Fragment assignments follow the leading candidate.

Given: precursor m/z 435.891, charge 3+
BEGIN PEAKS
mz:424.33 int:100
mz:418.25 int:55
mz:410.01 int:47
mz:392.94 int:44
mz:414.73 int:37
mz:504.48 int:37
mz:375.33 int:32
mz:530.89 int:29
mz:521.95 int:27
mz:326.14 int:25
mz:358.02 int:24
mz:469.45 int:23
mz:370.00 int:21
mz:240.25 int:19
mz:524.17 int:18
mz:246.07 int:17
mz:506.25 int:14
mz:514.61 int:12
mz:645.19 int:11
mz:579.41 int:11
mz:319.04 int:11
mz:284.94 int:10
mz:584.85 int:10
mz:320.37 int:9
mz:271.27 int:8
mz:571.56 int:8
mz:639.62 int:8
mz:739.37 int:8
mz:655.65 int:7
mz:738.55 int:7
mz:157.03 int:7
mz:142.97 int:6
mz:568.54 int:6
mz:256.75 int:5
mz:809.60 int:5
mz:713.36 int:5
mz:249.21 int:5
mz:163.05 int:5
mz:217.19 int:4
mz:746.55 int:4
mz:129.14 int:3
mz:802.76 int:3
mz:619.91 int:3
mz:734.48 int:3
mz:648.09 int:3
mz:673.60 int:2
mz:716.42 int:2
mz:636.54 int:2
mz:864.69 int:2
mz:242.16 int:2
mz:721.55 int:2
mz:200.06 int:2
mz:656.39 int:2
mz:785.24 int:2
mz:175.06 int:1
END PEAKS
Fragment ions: y1 (175.06), y2 (246.07), b4(2+) (249.21), b5(2+) (284.94), y5(2+) (326.14), y6(2+) (370.00), y3 (375.33), b7-H2O(2+) (392.94), y4 (504.48), b9-H2O(2+) (521.95), b9(2+) (530.89), b5 (568.54)
Best hit: QRLVASM(+15.99)EEAR
P(correct): 99%
PTMs: oxidation on M7
Elemental formula: C52H92N18O19S
Monoisotopic mass: 1304.6507 Da
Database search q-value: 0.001
From protein: Plectin (PLEC, Q15149)
Location: 2683-2693
Organism: Homo sapiens
Order not fixed by the main ion series: Q1-V4

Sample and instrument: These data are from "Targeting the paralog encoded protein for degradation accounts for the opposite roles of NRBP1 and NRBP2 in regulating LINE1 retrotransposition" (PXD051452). Sample organism: Homo sapiens. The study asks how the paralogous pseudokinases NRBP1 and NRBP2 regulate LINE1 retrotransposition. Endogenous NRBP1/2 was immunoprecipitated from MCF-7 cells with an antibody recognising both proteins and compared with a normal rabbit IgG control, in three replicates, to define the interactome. The sample: strain: MCF-7; material: cells; extract: immunoprecipitate, in-gel trypsin digest. Proteins were digested with trypsin. Fragment m/z values are accurate only to about 0.5.